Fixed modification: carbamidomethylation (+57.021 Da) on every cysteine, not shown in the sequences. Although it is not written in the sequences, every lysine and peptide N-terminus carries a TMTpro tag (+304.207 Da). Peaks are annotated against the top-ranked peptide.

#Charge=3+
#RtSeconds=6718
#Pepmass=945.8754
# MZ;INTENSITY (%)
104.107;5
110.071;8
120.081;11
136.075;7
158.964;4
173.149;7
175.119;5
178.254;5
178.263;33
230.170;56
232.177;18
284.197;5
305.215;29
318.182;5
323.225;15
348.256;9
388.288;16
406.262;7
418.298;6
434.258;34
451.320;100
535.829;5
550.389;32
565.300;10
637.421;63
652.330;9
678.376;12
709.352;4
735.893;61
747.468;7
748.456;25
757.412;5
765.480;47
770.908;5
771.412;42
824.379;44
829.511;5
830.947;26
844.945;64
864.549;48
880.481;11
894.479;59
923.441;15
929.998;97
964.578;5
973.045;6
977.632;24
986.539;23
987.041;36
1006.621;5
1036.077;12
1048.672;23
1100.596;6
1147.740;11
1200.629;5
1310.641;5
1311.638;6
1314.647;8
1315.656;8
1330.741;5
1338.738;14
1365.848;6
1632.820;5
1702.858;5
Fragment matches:
451.320  y(1)
550.389  y(2)
637.421  y(3)
765.480  y(4)
864.549  y(5)
977.632  y(6)
1048.672  y(7)
1147.740  y(8)
1365.848  y(10)
1006.621  y(13)(2+)
434.258  b(1)
565.300  b(2)
652.330  b(3)
709.352  b(4)
824.379  b(5)
923.441  b(6)
678.376  b(7)(2+)
735.893  b(8)(2+)
771.412  b(9)(2+)
844.945  b(10)(2+)
894.479  b(11)(2+)
929.998  b(12)(2+)
986.539  b(13)(2+)
1036.077  b(14)(2+)
747.468  y(4)-H2O
748.456  y(4)-NH3
406.262  a(1)
284.197  internal VAI
318.182  internal AFV
120.081  Imm-F
305.215  cleaved tag
987.041  b(13)(2+) isotope
Assignment: EMSGDVKDAFVAIVQSVK (near certain, 99%)
Mods: only the fixed ones | Calculated monoisotopic mass: 2834.6034 Da | Intensity explained: 75% | Bond coverage: 17 of 17 | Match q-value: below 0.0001 | Protein match: Annexin A6 (Anxa6, P14824) | Residues: 581-598 | Species: Mus musculus | Precursor neutral mass: 2834.604 Da

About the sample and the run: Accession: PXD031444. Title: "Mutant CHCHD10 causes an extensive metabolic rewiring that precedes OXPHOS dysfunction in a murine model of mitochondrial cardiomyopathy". The specimen is from Mus musculus. Sample conditions: material: heart. Protease used: trypsin. How were the spectra acquired? On Orbitrap Fusion Lumos, using HCD.